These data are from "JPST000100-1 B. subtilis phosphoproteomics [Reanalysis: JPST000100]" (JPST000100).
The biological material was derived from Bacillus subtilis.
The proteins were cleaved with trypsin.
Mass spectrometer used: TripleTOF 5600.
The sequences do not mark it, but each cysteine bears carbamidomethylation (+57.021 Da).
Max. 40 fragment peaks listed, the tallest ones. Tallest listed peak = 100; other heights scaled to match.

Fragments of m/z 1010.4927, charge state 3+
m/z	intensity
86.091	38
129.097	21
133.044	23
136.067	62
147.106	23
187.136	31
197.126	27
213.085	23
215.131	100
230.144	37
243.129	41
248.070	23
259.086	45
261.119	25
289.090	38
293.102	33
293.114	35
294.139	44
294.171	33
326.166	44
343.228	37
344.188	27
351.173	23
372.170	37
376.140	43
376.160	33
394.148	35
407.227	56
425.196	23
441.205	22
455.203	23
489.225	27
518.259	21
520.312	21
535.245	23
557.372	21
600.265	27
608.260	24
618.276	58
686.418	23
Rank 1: EIYETLEEIADSCQSVANNLETIIM[Oxidation]K (tentative, 60%)
Interpreted peaks: y3 at 407.227, y4 at 520.312, b2 at 243.129, b4 at 535.245, b5-H2O at 618.276, imm. C(cam) at 133.044